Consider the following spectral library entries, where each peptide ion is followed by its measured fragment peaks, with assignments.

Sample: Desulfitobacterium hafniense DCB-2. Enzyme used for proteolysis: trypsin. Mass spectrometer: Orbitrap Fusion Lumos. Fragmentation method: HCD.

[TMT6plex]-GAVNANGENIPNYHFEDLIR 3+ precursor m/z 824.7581
110.072; 206 = immonium H
167.082; 52
175.120; 264 = y1
178.255; 56
186.088; 55 = internal NA
187.072; 79 = internal GE
212.104; 287 = internal PN
226.083; 63
230.171; 102 = whole tag
257.141; 63 = internal HF-CO
271.178; 68 = y2-NH3
273.136; 60 = internal YH-CO
285.136; 87 = internal HF
287.193; 93 = b1
301.116; 82 = internal NGE
301.131; 84 = internal YH
321.694; 77
330.236; 133 = a2
358.231; 446 = b2
375.168; 136 = internal PNY
392.147; 89 = internal FED
401.289; 441 = y3
407.227; 308
429.305; 135 = a3
443.170; 54
457.300; 586 = b3
465.248; 83 = y7++
467.206; 51
484.233; 102
512.228; 97 = internal PNYH
516.317; 152 = y4
529.207; 80 = internal HFED
543.348; 79 = a4
571.343; 900 = b4
614.385; 153 = a5
642.291; 55
642.380; 473 = b5
645.359; 134 = y5
652.328; 51 = y10++
659.296; 58 = internal PNYHF
659.407; 72
728.429; 68 = a6
756.424; 345 = b6
788.340; 58 = internal PNYHFE
792.428; 412 = y6
813.445; 293 = b7
903.367; 159
914.493; 169 = a8
925.462; 80 = b8-NH3
929.487; 331 = y7
942.488; 412 = b8
1011.510; 91
1016.451; 102
1028.536; 124 = a9
1039.506; 160 = b9-NH3
1056.531; 701 = b9
1092.551; 169 = y8
1129.536; 54
1141.621; 73 = a10
1169.616; 88 = b10
1206.594; 144 = y9
1217.563; 54
1286.623; 102 = y10-NH3
1303.647; 999 = y10
Certainty: 99%

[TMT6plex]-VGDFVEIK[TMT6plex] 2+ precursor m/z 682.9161
120.081; 50 = immonium F
136.076; 14
173.150; 61
175.157; 25
176.160; 54
176.167; 13
178.250; 18
186.154; 52
188.160; 76
218.151; 18
219.149; 23 = internal FV-CO
221.161; 13
229.119; 15 = internal VE
229.168; 17
229.187; 15
230.171; 999 = whole tag
247.145; 22 = internal FV
301.245; 281 = a1
320.126; 59 = internal GDF
329.240; 236 = b1
331.235; 14
373.189; 13
376.189; 29 = internal FVE
376.278; 446 = y1
386.262; 98 = b2
391.199; 24
403.289; 34
404.273; 36
419.194; 35 = internal GDFV
429.305; 65
489.363; 364 = y2
500.287; 16
501.290; 988 = b3
548.238; 44
600.395; 48 = y3-H2O
618.406; 318 = y3
620.364; 87 = a4
648.359; 346 = b4
673.911; 51 = precursor-H2O++
717.475; 164 = y4
719.433; 135 = a5
747.428; 295 = b5
832.482; 15
848.476; 116 = a6
864.544; 412 = y5
876.471; 613 = b6
878.467; 19
879.465; 20
961.561; 60 = y6-H2O
979.571; 65 = y6
989.556; 190 = b7
1006.581; 14
1007.568; 55
1018.582; 16 = y7-H2O
1036.593; 355 = y7
1048.572; 15
1135.662; 146
1177.673; 15
1188.692; 24
1189.679; 63
1192.687; 54
1206.701; 376
1207.699; 441
1209.708; 317
Certainty: 99%

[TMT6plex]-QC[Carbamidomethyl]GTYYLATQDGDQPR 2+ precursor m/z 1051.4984
110.269; 53
112.087; 60 = immonium R-NH3
120.364; 53
121.197; 52
136.076; 186 = immonium Y
140.082; 62
146.034; 58
158.093; 66 = y1-NH3
175.120; 239 = y1
178.251; 999
179.936; 79
189.874; 77
194.049; 63
208.108; 82
212.414; 64
215.804; 64
222.405; 65
230.171; 488 = whole tag
249.226; 69
255.146; 280 = y2-NH3
272.173; 337 = y2
330.236; 206 = a1
349.381; 73
358.232; 212 = b1
365.196; 82
366.179; 146
382.221; 88 = y3-H2O
383.205; 134 = y3-NH3
400.232; 598 = y3
414.683; 81
447.675; 71
490.266; 89 = a2
518.263; 181 = b2
528.974; 80
561.502; 76
572.281; 828 = y5
575.285; 80 = b3
598.971; 77
623.940; 71
643.824; 93
648.336; 199 = a4
669.213; 79
676.332; 291 = b4
686.031; 68
687.307; 83 = y6
728.461; 80
809.634; 81
811.400; 170 = a5
814.888; 78
821.380; 107 = b5-H2O
839.396; 447 = b5
974.462; 141 = a6
987.456; 147 = y9
994.514; 85
1002.458; 468 = b6
1100.536; 97 = y10
1108.398; 80
1115.543; 391 = b7
1124.894; 78
1186.580; 123 = b8
1327.414; 88
1426.671; 105 = y12
1509.715; 82 = y13-H2O
1584.733; 114 = y14
Certainty: 99%

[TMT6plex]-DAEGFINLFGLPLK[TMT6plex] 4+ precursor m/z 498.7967
103.054; 26
120.081; 746 = immonium F
155.118; 30
178.251; 172
178.257; 31
183.113; 36
183.149; 197 = internal LP-CO
200.140; 240 = internal IN-CO
205.097; 67 = internal GF
211.145; 31 = internal LP
228.135; 246 = internal IN
230.171; 228 = whole tag
233.165; 72 = internal FI-CO
261.160; 38 = internal FI
268.202; 26
273.160; 32
293.711; 412 = y3++
296.198; 83
318.182; 101 = internal GFI
330.182; 41
341.219; 29 = internal INL
345.198; 162 = b1
358.177; 66
372.264; 26
375.187; 29
375.204; 66 = internal FIN
375.273; 38
376.277; 985 = y1
386.262; 57
388.241; 99 = a2
415.197; 25
416.236; 205 = b2
431.731; 39
432.225; 71 = internal GFIN
462.932; 39
464.913; 42
471.352; 36 = y2-H2O
482.922; 81
484.820; 130
489.362; 659 = y2
517.284; 84 = a3
545.279; 332 = b3
545.796; 49
574.306; 38 = a4
585.410; 44
586.415; 899 = y3
601.300; 35
602.301; 993 = b4
699.498; 33 = y4
721.374; 468 = a5
731.358; 45 = b5-H2O
748.364; 29
749.369; 999 = b5
749.423; 26
756.520; 100 = y5
770.464; 30
834.461; 36 = a6
844.438; 25 = b6-H2O
862.454; 251 = b6
903.589; 54 = y6
948.501; 30 = a7
958.485; 32 = b7-H2O
976.497; 444 = b7
1089.583; 82 = b8
Certainty: 99%

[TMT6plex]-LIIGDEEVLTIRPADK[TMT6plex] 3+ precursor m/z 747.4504
120.081; 62
157.134; 44
176.160; 66
178.253; 74
185.129; 59
187.145; 53
188.160; 90
199.181; 63
230.171; 999 = whole tag
233.166; 75
315.204; 70
315.261; 321 = a1
343.256; 633 = b1
376.277; 425 = y1
428.346; 89 = a2
431.143; 53 = internal GDEE
456.341; 465 = b2
491.305; 74 = y2
562.343; 59 = y3
569.425; 183 = b3
621.395; 103 = y9++
626.447; 61 = b4
659.396; 587 = y4
685.917; 47 = y10++
741.474; 268 = b5
750.438; 206 = y11++
791.478; 44 = b12++
791.979; 54 = b12++ M+1
798.471; 117 = y5-NH3
836.463; 161 = y13++
836.965; 182 = y13++ M+1
870.518; 195 = b6
893.006; 207 = y14++
933.037; 104 = b15++
933.538; 158 = b15++ M+1
942.042; 62
942.543; 85
949.548; 173 = y15++
950.049; 262 = y15++ M+1
971.566; 64 = a7
999.561; 422 = b7
1006.090; 53
1006.591; 91
1012.603; 74 = y7-NH3
1029.630; 54 = y7
1033.600; 83
1041.609; 160
1042.110; 481
1098.629; 205 = b8
1124.599; 59
1142.715; 63 = y8
1211.713; 67 = b9
1296.648; 67
1342.743; 71
1409.732; 57
1410.735; 61
1514.792; 61
1523.821; 46
1627.877; 66
1628.879; 74
1671.918; 97 = y13
1740.960; 58
1786.006; 48
1926.082; 54
Certainty: 99%